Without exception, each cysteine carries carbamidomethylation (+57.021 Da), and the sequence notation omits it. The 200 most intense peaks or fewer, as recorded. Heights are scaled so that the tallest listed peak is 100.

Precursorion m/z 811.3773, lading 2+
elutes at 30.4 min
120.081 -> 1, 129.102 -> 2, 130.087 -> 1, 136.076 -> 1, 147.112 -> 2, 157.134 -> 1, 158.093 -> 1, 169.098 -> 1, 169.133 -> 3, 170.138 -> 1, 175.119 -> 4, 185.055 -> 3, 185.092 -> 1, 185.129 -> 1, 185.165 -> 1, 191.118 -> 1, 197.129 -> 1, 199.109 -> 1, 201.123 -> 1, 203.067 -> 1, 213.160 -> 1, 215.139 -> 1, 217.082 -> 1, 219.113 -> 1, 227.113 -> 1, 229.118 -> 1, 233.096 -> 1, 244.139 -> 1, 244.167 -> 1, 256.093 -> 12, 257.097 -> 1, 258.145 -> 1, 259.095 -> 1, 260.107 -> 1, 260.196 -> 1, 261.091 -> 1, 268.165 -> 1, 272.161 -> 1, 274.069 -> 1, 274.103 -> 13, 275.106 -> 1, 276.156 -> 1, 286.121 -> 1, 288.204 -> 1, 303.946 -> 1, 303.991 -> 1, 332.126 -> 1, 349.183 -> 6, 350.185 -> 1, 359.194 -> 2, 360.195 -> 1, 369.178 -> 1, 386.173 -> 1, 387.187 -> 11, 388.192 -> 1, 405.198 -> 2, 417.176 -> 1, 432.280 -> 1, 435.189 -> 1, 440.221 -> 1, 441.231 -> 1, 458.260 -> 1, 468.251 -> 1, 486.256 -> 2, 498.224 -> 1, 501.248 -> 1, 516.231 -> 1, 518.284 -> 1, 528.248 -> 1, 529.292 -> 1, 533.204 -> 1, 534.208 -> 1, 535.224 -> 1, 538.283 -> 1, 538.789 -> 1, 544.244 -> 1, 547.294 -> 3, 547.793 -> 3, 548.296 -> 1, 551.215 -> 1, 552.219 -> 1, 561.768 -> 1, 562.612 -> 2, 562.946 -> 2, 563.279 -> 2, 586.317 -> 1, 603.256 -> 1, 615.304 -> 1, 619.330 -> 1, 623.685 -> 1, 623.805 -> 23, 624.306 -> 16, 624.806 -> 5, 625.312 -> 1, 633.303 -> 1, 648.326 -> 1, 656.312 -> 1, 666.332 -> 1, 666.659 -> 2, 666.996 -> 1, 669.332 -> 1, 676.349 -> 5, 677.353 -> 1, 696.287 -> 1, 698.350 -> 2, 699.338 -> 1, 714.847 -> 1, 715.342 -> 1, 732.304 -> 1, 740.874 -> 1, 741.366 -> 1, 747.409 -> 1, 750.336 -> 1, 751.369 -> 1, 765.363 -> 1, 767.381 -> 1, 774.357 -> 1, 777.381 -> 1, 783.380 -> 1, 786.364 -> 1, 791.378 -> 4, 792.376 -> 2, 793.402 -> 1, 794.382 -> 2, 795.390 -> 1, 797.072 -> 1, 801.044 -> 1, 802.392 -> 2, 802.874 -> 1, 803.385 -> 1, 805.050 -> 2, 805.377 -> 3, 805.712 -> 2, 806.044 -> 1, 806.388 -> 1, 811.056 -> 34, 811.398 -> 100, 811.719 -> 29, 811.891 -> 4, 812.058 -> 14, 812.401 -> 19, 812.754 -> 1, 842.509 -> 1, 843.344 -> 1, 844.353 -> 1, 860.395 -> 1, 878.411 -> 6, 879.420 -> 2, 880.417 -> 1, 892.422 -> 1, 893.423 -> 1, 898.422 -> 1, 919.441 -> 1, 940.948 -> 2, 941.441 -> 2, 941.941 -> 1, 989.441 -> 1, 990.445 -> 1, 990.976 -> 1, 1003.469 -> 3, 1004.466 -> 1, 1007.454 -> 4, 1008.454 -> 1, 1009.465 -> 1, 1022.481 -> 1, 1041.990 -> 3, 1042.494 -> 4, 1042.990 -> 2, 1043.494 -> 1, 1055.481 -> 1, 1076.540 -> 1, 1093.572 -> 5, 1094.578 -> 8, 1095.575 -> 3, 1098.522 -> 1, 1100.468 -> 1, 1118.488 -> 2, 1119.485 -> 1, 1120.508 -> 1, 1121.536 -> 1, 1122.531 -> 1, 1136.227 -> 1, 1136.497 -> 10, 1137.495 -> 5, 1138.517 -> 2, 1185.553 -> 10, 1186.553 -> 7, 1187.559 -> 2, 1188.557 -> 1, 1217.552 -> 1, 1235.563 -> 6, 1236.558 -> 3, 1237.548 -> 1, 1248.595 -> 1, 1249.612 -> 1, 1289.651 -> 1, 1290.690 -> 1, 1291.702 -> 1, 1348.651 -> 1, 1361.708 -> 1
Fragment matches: 147.11: y1 +K, 276.16: y2 +E, 405.20: y3 +E, 518.28: y4 +L, 619.33: y5 +T, 676.35: y6 +G, 791.38: y7 +N(deam), 878.41: y8 +S, 1007.45: y9 +E, 1136.50: y10 +E, 1235.56: y11 +V, 1348.65: y12 +L, 203.07: b2 +DS, 274.10: b3 +A, 387.19: b4 +L, 486.26: b5 +V, 615.30: b6 +E, 1217.55: b12, 129.10: y1-H2O, 130.09: y1-NH3, 258.15: y2-H2O, 774.36: y7-NH3, 860.40: y8-H2O, 989.44: y9-H2O, 1118.49: y10-H2O, 185.06: b2-H2O, 256.09: b3-H2O, 369.18: b4-H2O, 359.19: a4, 458.26: a5, 272.16: int(SAL), 257.10: b3-H2O 13C, 275.11: b3 13C, 360.20: a4 13C, 388.19: b4 13C, 677.35: y6 13C, 792.38: y7 13C, 879.42: y8 13C, 880.42: y8 13C2, 1008.45: y9 13C, 1009.47: y9 13C2, 1119.49: y10-H2O 13C, 1137.50: y10 13C, 1236.56: y11 13C
ID: DSALVEESN(deam)GTLEEK
ID confidence: very high
Could also be: none close
Mods: deamidation on N9
Calculated monoisotopic mass: 1620.7366 Da
Error: +2.1 ppm
Matched intensity: 22%
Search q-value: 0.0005
Protein's organism: Homo sapiens
Observed mass: 1620.740 Da
Order taken from the database: D1-S2

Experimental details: The biological source of the sample is Homo sapiens. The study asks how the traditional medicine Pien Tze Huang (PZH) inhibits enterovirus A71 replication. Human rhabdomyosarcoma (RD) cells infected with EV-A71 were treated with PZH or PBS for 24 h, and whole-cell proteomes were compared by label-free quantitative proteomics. Sample conditions: strain: RD cell line; EV-A71 strain H; material: cells; medium: DMEM with 2% FBS; treatment: EV-A71 infection + vehicle (PBS); dose: MOI 0.01; time: 24 h. Cleavage enzyme: trypsin. Fragmentation by HCD; spectra measured on Q Exactive HF.